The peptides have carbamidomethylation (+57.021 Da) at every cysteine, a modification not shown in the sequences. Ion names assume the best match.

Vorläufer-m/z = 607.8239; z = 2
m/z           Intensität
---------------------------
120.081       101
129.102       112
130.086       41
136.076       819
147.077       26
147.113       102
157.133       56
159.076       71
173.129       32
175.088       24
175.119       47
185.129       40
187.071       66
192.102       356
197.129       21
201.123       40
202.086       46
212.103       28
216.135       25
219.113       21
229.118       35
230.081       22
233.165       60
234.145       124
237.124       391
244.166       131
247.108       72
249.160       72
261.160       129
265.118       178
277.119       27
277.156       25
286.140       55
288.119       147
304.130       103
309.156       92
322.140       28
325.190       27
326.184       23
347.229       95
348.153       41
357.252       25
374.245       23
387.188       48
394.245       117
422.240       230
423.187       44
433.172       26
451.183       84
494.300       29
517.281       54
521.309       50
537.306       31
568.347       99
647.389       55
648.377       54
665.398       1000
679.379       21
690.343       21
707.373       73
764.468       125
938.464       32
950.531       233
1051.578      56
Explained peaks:
  147.113 y1 +K
  244.166 y2 +P
  357.252 y3 +L
  568.347 y5 +PN
  665.398 y6 +P
  764.468 y7 +V
  950.531 y9 +GE
  1051.578 y10 +T
  265.118 b2 +YT
  322.140 b3 +G
  451.183 b4 +E
  129.102 y1-H2O
  130.086 y1-NH3
  648.377 y6-NH3
  247.108 b2-H2O
  304.130 b3-H2O
  433.172 b4-H2O
  237.124 a2
  423.187 a4
  159.076 int(TG)
  187.071 int(GE)
  197.129 int(VP)
  201.123 int(EV-CO)
  212.103 int(PN)
  229.118 int(EV)
  286.140 int(GEV)
  288.119 int(TGE)
  309.156 int(PPN)
  325.190 int(PNL)
  387.188 int(TGEV)
  422.240 int(PPNL)
  136.076 imm. Y
Possible sequences:
#1 YTGEVPPNLPK | 99%
PTMs: none; Formula: C56H87N13O17; Theoretical neutral mass: 1213.6343 Da; Backbone bonds with an ion: 9 of 10; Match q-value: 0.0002; Species: Gallus gallus

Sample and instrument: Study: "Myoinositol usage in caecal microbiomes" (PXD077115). The sample derives from Gallus gallus. Conditions of this sample: material: enrichment culture cell pellet from caecal digesta; treatment: 13C-labelled myo-inositol, 1 mM; dose: 1 mM; time: 8 hour incubation; medium: anaerobic minimal medium, 39 °C. Digestion enzyme: trypsin. Tandem mass spectra were obtained on Q Exactive HF by means of HCD fragmentation.